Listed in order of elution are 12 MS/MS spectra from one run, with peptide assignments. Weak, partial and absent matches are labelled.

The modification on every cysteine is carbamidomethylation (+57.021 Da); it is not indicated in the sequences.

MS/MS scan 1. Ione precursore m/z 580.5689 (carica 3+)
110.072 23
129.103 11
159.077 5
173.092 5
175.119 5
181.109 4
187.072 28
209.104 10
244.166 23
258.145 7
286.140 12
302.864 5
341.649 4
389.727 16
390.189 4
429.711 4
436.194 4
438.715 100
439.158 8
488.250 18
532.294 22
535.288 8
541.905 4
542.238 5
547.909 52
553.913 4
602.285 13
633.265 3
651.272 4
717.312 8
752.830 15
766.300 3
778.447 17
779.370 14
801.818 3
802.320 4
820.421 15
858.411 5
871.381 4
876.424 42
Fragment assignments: 547.909 = precursor-H3PO4 3+ | 110.072 = H immonium | 752.830 = y(13)-H3PO4 2+ | 602.285 = y(10)-H3PO4 2+ | 209.104 = b(2) | 717.312 = y(12)-H3PO4 2+ | 439.158 = b(4) | 175.119 = y(1) | 181.109 = a(2) | 651.272 = y(10) 2+ | 341.649 = b(6) 2+ | 802.320 = y(13) 2+ isotope | 801.818 = y(13) 2+ | 766.300 = y(12) 2+
Candidate peptides:
1) HADDSRIS(ph)EDETER [45%]
2) HADDSRISEDET(ph)ER [25%]
3) HADDS(ph)RISEDETER [5%]
Same sequence; the site is what is uncertain.
Precursor neutral mass: 1738.685 Da

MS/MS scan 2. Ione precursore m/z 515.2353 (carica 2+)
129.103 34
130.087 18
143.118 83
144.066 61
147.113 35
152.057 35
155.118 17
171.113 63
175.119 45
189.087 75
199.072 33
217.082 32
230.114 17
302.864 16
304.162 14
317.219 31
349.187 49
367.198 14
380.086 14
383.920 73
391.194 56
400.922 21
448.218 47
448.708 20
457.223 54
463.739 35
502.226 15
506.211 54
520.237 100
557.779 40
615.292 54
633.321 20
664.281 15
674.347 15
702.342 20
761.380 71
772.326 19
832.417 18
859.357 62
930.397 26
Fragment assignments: 143.118 = a(2) | 761.380 = y(7)-H3PO4 | 171.113 = b(2) | 859.357 = y(7) | 175.119 = y(1) | 930.397 = y(8) | 772.326 = y(6) | 832.417 = y(8)-H3PO4 | 674.347 = y(6)-H3PO4 | 304.162 = y(2)
Candidate peptides:
1) VASSS(ph)TIER [50%]
2) VASS(ph)STIER [35%]
3) VASSST(ph)IER [10%]
Same sequence; the site is what is uncertain.
Precursor neutral mass: 1028.456 Da

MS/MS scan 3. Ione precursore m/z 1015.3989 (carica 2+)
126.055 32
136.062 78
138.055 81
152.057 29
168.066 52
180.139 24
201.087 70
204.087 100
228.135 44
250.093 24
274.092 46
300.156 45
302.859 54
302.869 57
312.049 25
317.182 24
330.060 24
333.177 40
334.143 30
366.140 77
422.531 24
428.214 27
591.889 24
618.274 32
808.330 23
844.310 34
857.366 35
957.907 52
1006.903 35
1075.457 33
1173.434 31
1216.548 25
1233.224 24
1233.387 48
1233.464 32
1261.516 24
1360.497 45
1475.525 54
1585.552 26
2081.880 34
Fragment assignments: 201.087 = b(2) | 300.156 = b(3) | 333.177 = y(3) | 857.366 = b(8) | 844.310 = y(8) | 1075.457 = y(11)-H3PO4 | 618.274 = y(6)-H3PO4 | 1173.434 = y(11) | 428.214 = b(4) | 1585.552 = y(15)-NH3 | 1261.516 = y(13)-H3PO4
Candidate peptides:
1) AEVQQDGEAEEGATS(ph)DGEK [60%]
2) AEVQQDGEAEEGAT(ph)SDGEK [30%]
Same sequence; the site is what is uncertain.
Precursor neutral mass: 2028.783 Da

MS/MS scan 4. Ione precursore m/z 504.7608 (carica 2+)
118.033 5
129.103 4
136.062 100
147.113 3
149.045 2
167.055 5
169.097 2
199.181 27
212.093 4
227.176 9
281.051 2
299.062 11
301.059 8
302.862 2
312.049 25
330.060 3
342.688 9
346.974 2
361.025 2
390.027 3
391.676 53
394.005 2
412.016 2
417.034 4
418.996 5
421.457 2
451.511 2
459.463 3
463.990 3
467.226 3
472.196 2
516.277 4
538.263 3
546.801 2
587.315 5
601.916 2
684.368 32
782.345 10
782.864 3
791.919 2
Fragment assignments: 391.676 = y(8) 2+ | 684.368 = y(8)-H3PO4 | 199.181 = a(2) | 782.345 = y(8) | 342.688 = y(8)-H3PO4 2+ | 227.176 = b(2) | 587.315 = y(7)-H3PO4 | 516.277 = y(6)-H3PO4 | 129.103 = y(1)-H2O | 147.113 = y(1) | 169.097 = internal-PA
Candidate peptides:
1) IIPAS(ph)TGAAK [60%]
2) IIPAST(ph)GAAK [25%]
Same sequence; the site is what is uncertain.
Precursor neutral mass: 1007.507 Da

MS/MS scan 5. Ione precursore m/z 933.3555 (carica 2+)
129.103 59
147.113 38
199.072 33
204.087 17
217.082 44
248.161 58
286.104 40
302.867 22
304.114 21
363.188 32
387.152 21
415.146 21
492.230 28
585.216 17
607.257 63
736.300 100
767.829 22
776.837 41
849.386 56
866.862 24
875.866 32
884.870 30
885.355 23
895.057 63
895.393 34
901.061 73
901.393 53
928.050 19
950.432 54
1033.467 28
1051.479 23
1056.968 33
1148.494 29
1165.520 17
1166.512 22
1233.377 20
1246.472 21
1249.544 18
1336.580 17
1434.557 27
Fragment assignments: 736.300 = y(6) | 607.257 = y(5) | 129.103 = y(1)-H2O | 248.161 = y(2) | 849.386 = y(7) | 950.432 = y(8) | 217.082 = b(2) | 286.104 = b(3)-H2O | 147.113 = y(1) | 199.072 = b(2)-H2O | 363.188 = y(3) | 1148.494 = y(10)-NH3 | 1033.467 = y(9)-H2O | 492.230 = y(4) | 1051.479 = y(9) | 304.114 = b(3) | 415.146 = b(4)-H2O | 1249.544 = y(11)-NH3 | 1165.520 = y(10)
Candidate peptides:
1) ESSES(ph)TNTTIEDEDTK [70%]
2) ESS(ph)ESTNTTIEDEDTK [10%]
3) ESSEST(ph)NTTIEDEDTK [5%]
Same sequence; the site is what is uncertain.
Precursor neutral mass: 1864.696 Da

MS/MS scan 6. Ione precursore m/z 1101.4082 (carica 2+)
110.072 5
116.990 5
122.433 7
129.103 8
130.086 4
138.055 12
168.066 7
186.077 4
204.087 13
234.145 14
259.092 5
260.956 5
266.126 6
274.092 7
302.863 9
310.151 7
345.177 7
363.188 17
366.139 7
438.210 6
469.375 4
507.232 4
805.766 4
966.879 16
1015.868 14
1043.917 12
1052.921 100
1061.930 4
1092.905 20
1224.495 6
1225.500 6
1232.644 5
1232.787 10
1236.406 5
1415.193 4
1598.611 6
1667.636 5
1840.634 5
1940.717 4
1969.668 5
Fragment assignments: 1092.905 = precursor-NH3 2+ | 363.188 = y(3) | 234.145 = y(2) | 129.103 = y(1)-H2O | 310.151 = b(3) | 345.177 = y(3)-H2O | 1225.500 = y(10) isotope | 1224.495 = y(10) | 438.210 = b(4) | 110.072 = H immonium | 1236.406 = b(10) | 130.086 = y(1)-NH3 | 507.232 = b(5)-H3PO4
Candidate peptides:
1) ATHQS(ph)EEDEEDEEMVESK [90%]
Elemental formula: C83H129N22O44PS | Theoretical neutral mass: 2200.7991 Da | Mass error: +1.2 ppm | Precursor neutral mass: 2200.802 Da

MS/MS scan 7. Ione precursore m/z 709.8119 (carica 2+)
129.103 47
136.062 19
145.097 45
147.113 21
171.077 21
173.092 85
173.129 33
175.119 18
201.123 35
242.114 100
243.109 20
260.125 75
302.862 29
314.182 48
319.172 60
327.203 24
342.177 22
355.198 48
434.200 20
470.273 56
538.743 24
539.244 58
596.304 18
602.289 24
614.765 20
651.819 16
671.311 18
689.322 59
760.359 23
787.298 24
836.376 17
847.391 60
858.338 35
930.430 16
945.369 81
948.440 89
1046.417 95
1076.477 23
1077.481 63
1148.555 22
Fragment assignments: 242.114 = b(3)-H2O | 1046.417 = y(10) | 948.440 = y(10)-H3PO4 | 173.092 = b(2) | 945.369 = y(9) | 260.125 = b(3) | 319.172 = y(3) | 847.391 = y(9)-H3PO4 | 689.322 = y(7)-H3PO4 | 355.198 = b(4)-H2O | 145.097 = a(2) | 858.338 = y(8) | 201.123 = internal-SL | 173.129 = internal-SL-CO | 602.289 = y(6)-H3PO4 | 787.298 = y(7) | 760.359 = y(8)-H3PO4 | 1148.555 = y(12)-H3PO4 | 614.765 = y(12)-H2O 2+ | 434.200 = y(4) | 175.119 = y(1)
Candidate peptides:
1) TASLTSASS(ph)VDGSR [95%]
Elemental formula: C52H92N17O27P | Theoretical neutral mass: 1417.6086 Da | Mass error: +0.4 ppm | Precursor neutral mass: 1417.609 Da

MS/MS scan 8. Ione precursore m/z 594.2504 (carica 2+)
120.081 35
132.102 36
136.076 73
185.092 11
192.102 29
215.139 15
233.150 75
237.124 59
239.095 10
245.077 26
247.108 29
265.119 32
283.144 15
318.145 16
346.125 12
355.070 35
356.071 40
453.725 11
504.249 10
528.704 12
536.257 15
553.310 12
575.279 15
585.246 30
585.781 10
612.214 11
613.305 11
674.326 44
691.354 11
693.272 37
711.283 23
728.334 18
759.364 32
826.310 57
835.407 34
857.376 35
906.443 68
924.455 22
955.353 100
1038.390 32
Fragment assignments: 955.353 = b(9) | 233.150 = y(2) | 826.310 = b(8) | 693.272 = b(7)-H2O | 132.102 = y(1) | 857.376 = b(9)-H3PO4 | 1038.390 = b(10)-H2O | 585.246 = precursor-H2O 2+ | 245.077 = internal-DE | 711.283 = b(7) | 728.334 = b(8)-H3PO4 | 215.139 = y(2)-H2O | 346.125 = internal-DET | 528.704 = b(10) 2+ | 612.214 = b(6) | 613.305 = b(7)-H3PO4
Candidate peptides:
1) RGSS(ph)GSVDETL [45%]
2) RGS(ph)SGSVDETL [30%]
3) RGSSGS(ph)VDETL [25%]
Same sequence; the site is what is uncertain.
Precursor neutral mass: 1186.486 Da

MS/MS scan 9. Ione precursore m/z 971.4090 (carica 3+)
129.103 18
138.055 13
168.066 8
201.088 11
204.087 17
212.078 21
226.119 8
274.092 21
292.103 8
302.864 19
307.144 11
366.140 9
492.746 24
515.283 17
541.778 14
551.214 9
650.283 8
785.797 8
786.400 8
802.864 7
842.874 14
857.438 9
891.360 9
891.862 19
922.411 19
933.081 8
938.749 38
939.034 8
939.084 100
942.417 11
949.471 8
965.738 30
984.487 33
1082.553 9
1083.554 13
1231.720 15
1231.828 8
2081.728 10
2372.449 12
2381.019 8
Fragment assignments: 939.084 = precursor-H3PO4 3+ isotope | 938.749 = precursor-H3PO4 3+ | 965.738 = precursor-NH3 3+ | 129.103 = y(1)-H2O | 842.874 = y(14) 2+ | 307.144 = y(2) | 551.214 = y(4) | 785.797 = b(12) 2+ | 949.471 = y(8) | 650.283 = y(5)
Candidate peptides:
1) N(deam)HRESNSNQCVY(ph)AAHNSVIVDECK [30%]
2) NHRESNSN(deam)QCVY(ph)AAHNSVIVDECK [25%]
3) NHRESN(deam)SNQCVY(ph)AAHNSVIVDECK [20%]
4) NHRESNSNQ(deam)CVY(ph)AAHNSVIVDECK [5%]
Precursor neutral mass: 2911.205 Da

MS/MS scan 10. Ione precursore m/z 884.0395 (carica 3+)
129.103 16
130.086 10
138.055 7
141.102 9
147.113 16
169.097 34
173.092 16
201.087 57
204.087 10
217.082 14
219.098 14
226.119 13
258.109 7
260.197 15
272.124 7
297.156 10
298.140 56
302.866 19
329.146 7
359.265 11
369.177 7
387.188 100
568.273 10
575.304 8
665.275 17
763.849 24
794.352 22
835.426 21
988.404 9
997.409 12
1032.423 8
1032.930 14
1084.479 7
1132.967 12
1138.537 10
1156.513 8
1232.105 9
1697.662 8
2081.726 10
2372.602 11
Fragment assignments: 387.188 = y(4) | 201.087 = b(2) | 298.140 = internal-AEP | 173.092 = a(2) | 219.098 = y(2) | 1032.930 = b(20) 2+ isotope | 297.156 = internal-PQA | 568.273 = internal-PQAAAE | 1032.423 = b(20) 2+ | 329.146 = b(4) | 369.177 = y(4)-H2O | 258.109 = b(3) | 272.124 = y(3)-H2O
Candidate peptides:
1) AEGAATEEEGTPKES(ph)EPQAAAEPAEA [25%]
2) AEGAATEEEGT(ph)PKESEPQAAAEPAEA [25%]
3) AEGAAT(ph)EEEGTPKESEPQAAAEPAEA [10%]
Same sequence; the site is what is uncertain.
Precursor neutral mass: 2649.097 Da

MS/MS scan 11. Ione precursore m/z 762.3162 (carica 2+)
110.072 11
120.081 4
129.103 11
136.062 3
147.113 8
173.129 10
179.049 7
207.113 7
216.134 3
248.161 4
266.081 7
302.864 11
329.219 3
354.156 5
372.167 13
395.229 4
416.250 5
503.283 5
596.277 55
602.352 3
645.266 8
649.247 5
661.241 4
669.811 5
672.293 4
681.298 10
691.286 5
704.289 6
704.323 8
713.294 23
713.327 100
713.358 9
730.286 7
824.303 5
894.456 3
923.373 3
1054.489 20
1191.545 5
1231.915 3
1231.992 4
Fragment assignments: 713.327 = precursor-H3PO4 2+ | 596.277 = y(10)-H3PO4 2+ | 1054.489 = y(9)-H3PO4 | 372.167 = b(3) | 129.103 = y(1)-H2O | 110.072 = H immonium | 645.266 = y(10) 2+ | 147.113 = y(1) | 207.113 = a(2) | 354.156 = b(3)-H2O | 669.811 = y(11)-H3PO4 2+ | 824.303 = b(6) | 1191.545 = y(10)-H3PO4 | 416.250 = y(4)-H3PO4 | 503.283 = y(5)-H3PO4 | 661.241 = b(5) | 120.081 = F immonium | 923.373 = b(7) | 894.456 = y(8)-H3PO4 | 216.134 = y(2)-H3PO4 | 329.219 = y(3)-H3PO4 | 602.352 = y(6)-H3PO4
Candidate peptides:
1) SFHCEYVSSLS(ph)K [80%]
2) SFHCEYVSS(ph)LSK [15%]
Same sequence; the site is what is uncertain.
Precursor neutral mass: 1522.618 Da

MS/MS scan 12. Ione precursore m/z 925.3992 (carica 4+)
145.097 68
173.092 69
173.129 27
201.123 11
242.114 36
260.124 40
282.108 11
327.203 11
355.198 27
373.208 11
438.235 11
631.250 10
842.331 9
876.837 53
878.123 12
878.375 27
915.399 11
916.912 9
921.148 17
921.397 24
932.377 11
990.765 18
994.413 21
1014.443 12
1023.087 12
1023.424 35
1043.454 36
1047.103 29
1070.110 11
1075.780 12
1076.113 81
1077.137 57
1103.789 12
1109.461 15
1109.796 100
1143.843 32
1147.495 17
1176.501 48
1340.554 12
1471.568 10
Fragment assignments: 173.092 = b(2) | 145.097 = a(2) | 260.124 = b(3) | 242.114 = b(3)-H2O | 1023.424 = y(28) 3+ isotope | 355.198 = b(4)-H2O | 921.397 = precursor-NH3 4+ isotope | 921.148 = precursor-NH3 4+ | 1109.461 = y(31) 3+ | 1075.780 = y(30) 3+ | 1023.087 = y(28) 3+ | 373.208 = b(4) | 915.399 = y(8) | 631.250 = y(5)
Candidate peptides:
1) TASLTSAS(ph)SVDGSRPQACTHSESSEGLGQVNHTME [10%]
2) TASLTSASS(ph)VDGSRPQACTHSESSEGLGQVNHTME [10%]
3) TASLTSASSVDGSRPQACTHSESS(ph)EGLGQVNHTME [10%]
4) TASLTS(ph)ASSVDGSRPQACTHSESSEGLGQVNHTME [5%]
Same sequence; the site is what is uncertain.
Precursor neutral mass: 3697.568 Da

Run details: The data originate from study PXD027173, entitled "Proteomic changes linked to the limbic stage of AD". The biological source of the sample is Homo sapiens. Experimental condition: material: brain tissue, entorhinal cortex; clinical group: Alzheimer's disease (Braak stage III-IV); extract: Fe(III)-IMAC phosphopeptide enrichment. Proteins were proteolysed with trypsin. The spectra come from Q Exactive HF, and fragmentation was by HCD.